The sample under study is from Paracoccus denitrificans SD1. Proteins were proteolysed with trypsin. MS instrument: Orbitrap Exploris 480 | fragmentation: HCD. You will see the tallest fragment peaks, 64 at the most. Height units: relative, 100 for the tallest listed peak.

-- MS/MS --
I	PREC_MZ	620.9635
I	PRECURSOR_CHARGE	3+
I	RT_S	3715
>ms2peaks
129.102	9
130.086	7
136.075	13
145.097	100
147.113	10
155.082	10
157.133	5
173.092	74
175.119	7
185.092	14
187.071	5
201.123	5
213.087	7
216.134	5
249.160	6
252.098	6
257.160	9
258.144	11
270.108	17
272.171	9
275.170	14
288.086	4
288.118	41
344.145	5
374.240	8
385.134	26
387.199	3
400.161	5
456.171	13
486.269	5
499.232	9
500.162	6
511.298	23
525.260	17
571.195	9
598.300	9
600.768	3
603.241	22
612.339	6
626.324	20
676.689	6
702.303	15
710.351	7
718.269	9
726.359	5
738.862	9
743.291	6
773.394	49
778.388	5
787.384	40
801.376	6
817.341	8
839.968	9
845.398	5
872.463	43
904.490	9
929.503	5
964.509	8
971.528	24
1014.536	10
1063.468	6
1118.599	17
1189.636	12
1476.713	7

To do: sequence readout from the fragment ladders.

The precursor is at m/z 620.9635, its charge is 3+, and its neutral mass is 1859.869 Da.

y series | from C-terminus | start H2O + H+ (19.018):
y1 147.113: +128.095 = K
y2 275.170: +128.057 = Q
y3 374.240: +99.070 = V
y4 511.298: +137.058 = H
y5 626.324: +115.026 = D
y6 773.394: +147.070 = F
y7 872.463: +99.069 = V
y8 971.528: +99.065 = V
y9 1118.599: +147.071 = F
y10 1189.636: +71.037 = A
y 1476.713: +287.077 = an unread stretch
From the last y ion to the whole peptide (MH+): 384.16 = an unread stretch

b ladder from the N-terminus, baseline proton = 1.007:
b2 173.092: +172.085 = a gap that could be A + T
b3 288.118: +115.026 = D
b 743.291: +455.173 = an unread stretch

The complement of y 1476.713 lies 97.05 from b 288.118: P

What the steps support is [172.085]DP[287.077]AFVVFDHVQK; they leave the rest open.

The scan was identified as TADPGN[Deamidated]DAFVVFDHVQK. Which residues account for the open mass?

Gap 172.085 -> TA (172.085)
Gap 287.077 -> GN[Deamidated]D (287.075)
Peptide mass: 1859.869 Da (calculated).

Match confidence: 95%
Ions assigned: 129.10 y1-H2O, 130.09 y1-NH3, 145.10 a2, 147.11 y1, 155.08 b2-H2O, 173.09 b2, 185.09 DP-CO internal, 187.07 AD internal, 213.09 DP internal, 257.16 y2-H2O, 258.14 y2-NH3, 270.11 b3-H2O, 275.17 y2, 288.12 b3, 374.24 y3, 385.13 DPGN[Deamidated] internal, 387.20 y6²⁺, 400.16 FDH internal, 456.17 PGN[Deamidated]DA internal, 486.27 y8²⁺, 499.23 VFDH internal, 511.30 y4, 525.26 y14³⁺, 603.24 PGN[Deamidated]DAF internal, 626.32 y5, 710.35 y12²⁺, 738.86 y13²⁺, 743.29 b8, 773.39 y6, 778.39 y14-H2O²⁺, 787.38 y14²⁺, 872.46 y7, 971.53 y8, 1118.60 y9, 1189.64 y10, 1476.71 y13